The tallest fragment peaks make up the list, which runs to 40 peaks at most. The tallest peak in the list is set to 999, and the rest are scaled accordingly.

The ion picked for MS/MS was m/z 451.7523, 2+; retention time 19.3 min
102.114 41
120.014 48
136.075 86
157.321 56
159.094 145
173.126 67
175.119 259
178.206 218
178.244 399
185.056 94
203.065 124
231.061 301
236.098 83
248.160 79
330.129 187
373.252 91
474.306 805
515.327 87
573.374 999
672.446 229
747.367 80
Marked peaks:
mz,ion
175.12,y1
373.25,y3
474.31,y4
573.37,y5
672.45,y6
231.06,b2
330.13,b3
203.07,a2
Best hit: DDVVTVVR (prob. 99%)
PTMs: none; Chemical formula: C38H67N11O14; Share of listed intensity explained: 67%; From protein: Uncharacterized protein (I4F81_004194, A0ACC3BVA9); Location: 52-59; Order taken from the database: none

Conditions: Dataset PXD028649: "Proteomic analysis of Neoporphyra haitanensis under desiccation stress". Species of origin: Pyropia haitanensis. Sample conditions: material: thalli; treatment: hydrated (control). Digestion: trypsin. The measurements used Orbitrap Fusion Lumos as the mass spectrometer and HCD for fragmentation.